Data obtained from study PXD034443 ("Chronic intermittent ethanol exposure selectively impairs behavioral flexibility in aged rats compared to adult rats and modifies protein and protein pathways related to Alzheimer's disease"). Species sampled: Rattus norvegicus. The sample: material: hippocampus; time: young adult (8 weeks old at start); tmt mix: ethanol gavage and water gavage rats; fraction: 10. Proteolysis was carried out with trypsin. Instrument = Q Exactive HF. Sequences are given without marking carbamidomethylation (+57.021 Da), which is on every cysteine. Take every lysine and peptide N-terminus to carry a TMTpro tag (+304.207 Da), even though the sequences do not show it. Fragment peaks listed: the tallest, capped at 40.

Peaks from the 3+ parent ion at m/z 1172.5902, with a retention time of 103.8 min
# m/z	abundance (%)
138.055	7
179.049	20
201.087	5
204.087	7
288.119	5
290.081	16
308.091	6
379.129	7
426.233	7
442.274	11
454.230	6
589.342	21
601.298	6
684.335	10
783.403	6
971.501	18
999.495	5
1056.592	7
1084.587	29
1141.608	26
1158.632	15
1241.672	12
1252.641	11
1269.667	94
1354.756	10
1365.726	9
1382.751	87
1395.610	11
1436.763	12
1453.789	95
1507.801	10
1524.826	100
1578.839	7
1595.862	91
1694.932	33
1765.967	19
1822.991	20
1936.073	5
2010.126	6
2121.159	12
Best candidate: HFPNGNLGQLAAAVAGLGQPDAGLFTVSEAEC
P(correct): 0.99
Modified residues: only the fixed ones | Formula: C148[13C]7H240N40[15N]2O49S | Precursor error: +0.3 ppm | Intensity explained: 93% | Cleavages seen: 18 of 31 | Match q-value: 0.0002 | From protein: Netrin receptor UNC5A (Unc5a, O08721) | Protein positions: 867-898 | Measured neutral mass: 3514.749 Da | Residues whose order the peaks leave open: P3-N6, G18-Q19, P20-E29
Annotation:
  179.049 y1
  308.091 y2
  379.129 y3
  1395.610 y13
  442.274 b1
  589.342 b2
  971.501 b6
  1084.587 b7
  1141.608 b8
  1269.667 b9
  1382.751 b10
  1453.789 b11
  1524.826 b12
  1595.862 b13
  1694.932 b14
  1765.967 b15
  1822.991 b16
  1936.073 b17
  2121.159 b19
  290.081 y2-H2O
  1252.641 b9-NH3
  1365.726 b10-NH3
  1436.763 b11-NH3
  1507.801 b12-NH3
  1578.839 b13-NH3
  1056.592 a7
  1241.672 a9
  1354.756 a10
  201.087 int(EA)
  288.119 int(SEA)
  454.230 int(PDAGL)
  601.298 int(PDAGLF)